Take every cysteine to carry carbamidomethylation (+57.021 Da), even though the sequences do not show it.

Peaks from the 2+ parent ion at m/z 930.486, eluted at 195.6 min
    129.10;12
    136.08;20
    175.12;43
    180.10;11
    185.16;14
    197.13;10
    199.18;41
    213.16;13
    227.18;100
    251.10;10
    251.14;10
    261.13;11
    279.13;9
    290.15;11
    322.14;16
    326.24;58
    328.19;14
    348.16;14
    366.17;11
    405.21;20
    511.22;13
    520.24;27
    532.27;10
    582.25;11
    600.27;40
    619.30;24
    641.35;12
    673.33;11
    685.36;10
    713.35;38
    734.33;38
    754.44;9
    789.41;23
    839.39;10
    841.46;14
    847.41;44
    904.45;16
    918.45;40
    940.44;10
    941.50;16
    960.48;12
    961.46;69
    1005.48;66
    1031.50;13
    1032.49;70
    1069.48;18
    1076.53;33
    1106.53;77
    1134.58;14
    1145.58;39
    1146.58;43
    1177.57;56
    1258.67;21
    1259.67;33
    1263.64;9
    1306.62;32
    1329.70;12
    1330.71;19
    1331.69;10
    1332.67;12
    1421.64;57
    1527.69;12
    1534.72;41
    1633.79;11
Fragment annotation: 175.12 y1 +R | 405.21 y3 +TE | 520.24 y4 +D | 619.30 y5 +V | 734.33 y6 +D | 847.41 y7 +L | 918.45 y8 +A | 1005.48 y9 +S | 1106.53 y10 +T | 1177.57 y11 +A | 1306.62 y12 +E | 1421.64 y13 +D | 1534.72 y14 +L | 1633.79 y15 +V | 227.18 b2 +LL | 326.24 b3 +V | 199.18 a2 | 185.16 int(LV-28) | 213.16 int(LV) | 328.19 int(VLD)
Sequences that fit:
#1 LLVLDEATSALDVDTER | 0.99
Mods: none | Molecular formula: C79H134N20O31 | Monoisotopic mass: 1858.9524 Da | Share of listed intensity explained: 50% | Bond coverage: 14 of 16 | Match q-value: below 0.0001 | Measured neutral mass: 1858.957 Da | Order taken from the database: T15-E16

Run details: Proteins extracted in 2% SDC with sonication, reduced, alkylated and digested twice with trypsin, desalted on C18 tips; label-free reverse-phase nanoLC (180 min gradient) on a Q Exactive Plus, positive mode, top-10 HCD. Digestion was done with trypsin. How were the ions fragmented? By HCD.